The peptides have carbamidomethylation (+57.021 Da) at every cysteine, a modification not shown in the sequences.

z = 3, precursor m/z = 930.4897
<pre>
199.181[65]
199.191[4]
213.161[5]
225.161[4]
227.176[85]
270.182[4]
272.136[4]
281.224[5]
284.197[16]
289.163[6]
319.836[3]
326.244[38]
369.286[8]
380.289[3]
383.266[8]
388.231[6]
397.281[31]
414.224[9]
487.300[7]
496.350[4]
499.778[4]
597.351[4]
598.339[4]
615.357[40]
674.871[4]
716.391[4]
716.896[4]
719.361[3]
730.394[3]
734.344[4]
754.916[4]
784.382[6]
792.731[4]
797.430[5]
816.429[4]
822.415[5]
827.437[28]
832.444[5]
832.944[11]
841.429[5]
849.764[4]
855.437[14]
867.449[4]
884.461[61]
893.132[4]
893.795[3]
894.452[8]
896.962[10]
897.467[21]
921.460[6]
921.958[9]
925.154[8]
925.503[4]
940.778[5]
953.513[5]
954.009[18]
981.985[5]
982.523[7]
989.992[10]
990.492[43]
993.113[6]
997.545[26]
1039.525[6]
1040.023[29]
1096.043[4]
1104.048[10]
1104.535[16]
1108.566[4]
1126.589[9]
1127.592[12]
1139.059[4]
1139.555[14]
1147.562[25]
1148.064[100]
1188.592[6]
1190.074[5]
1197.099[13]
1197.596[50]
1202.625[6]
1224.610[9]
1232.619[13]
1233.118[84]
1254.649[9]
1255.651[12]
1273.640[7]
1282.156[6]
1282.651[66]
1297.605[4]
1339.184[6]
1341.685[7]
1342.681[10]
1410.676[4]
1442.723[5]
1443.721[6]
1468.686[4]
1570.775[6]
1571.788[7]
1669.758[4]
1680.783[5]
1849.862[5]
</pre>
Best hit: LLVAVSEVHRDQTSGAELGPDQVVNR
Probability correct: 0.99
Not ruled out: none found
PTMs: none; Calculated monoisotopic mass: 2788.4468 Da; Precursor mass error: +0.2 ppm; Explained intensity: 51%; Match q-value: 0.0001; Species: Chlamydomonas reinhardtii; Observed mass: 2788.447 Da; Stretches of unproven order: R10-D11, G15-A16, P20-D21, N25-R26
Peak annotations: y2 289.163, y3 388.231, y4 487.300, y5 615.357, y7 827.437, y7^2 414.224, y8 884.461, y9 997.545, y10 1126.589, y12 1254.649, y13 1341.685, y14 1442.723, y15 1570.775, y17^2 921.460, y18^2 989.992, y19^2 1039.525, y20^2 1104.048, y21^2 1147.562, y22^2 1197.099, y23^2 1232.619, y24^2 1282.156, b2 227.176, b3 326.244, b4 397.281, b5 496.350, b16^2 832.444, b17^2 896.962, b18^2 953.513, y2-NH3 272.136, y5-NH3 598.339, y10-H2O 1108.566, y21-NH3^2 1139.059, y22-NH3^2 1188.592, y24-NH3^2 1273.640, b13-NH3^2 716.391, a2 199.181, a4 369.286, internal LV 213.161, internal VAV 270.182, internal LVA 284.197, internal LVAV 383.266, b13-NH3^2 M+1 716.896, y17^2 M+1 921.958, y10 M+1 1127.592, y12 M+1 1255.651, y13 M+1 1342.681, y14 M+1 1443.721, y15 M+1 1571.788

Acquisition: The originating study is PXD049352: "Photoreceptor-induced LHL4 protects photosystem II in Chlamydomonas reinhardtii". Sample organism: Chlamydomonas reinhardtii. Digestion of the proteins employed trypsin. Instrument: Orbitrap Exploris 480.